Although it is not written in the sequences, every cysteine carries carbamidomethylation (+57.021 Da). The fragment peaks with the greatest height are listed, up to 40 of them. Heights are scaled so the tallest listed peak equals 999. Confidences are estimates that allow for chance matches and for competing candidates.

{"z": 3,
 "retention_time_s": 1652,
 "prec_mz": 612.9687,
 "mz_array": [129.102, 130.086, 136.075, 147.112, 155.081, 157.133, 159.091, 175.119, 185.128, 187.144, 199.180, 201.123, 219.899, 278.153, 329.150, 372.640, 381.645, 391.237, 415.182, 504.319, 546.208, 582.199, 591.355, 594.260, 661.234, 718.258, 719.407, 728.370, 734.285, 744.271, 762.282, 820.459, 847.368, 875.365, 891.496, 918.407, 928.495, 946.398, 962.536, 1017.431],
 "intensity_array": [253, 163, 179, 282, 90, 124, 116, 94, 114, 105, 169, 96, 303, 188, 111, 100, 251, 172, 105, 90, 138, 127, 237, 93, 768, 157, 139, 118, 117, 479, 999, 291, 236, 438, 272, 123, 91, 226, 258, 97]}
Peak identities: b7 = 762.282; b6 = 661.234; b7-H2O = 744.271; b8 = 875.365; y7 = 820.459; y1 = 147.112; y8 = 891.496; y9 = 962.536; y1-H2O = 129.102; b7++ = 381.645; y5 = 591.355; a8 = 847.368; b9 = 946.398; y2 = 278.153; y3 = 391.237; y1-NH3 = 130.086; y6 = 719.407; b5 = 546.208; LA-CO internal = 157.133; a9 = 918.407; a7 = 734.285; LA internal = 185.128; b7-H2O++ = 372.640; b10 = 1017.431; SL internal = 201.123; y4 = 504.319
Possible identities:
  RGDCGDTLAATQSLLMK (0.99)
Modifications: only the fixed ones; Chemical formula: C74H129N23O27S2; Calculated monoisotopic mass: 1835.8870 Da; Intensity explained: 78%; Specificity: one end was not made by the enzyme

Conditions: The protease here was trypsin. Instrument = Q Exactive HF; fragmentation = HCD.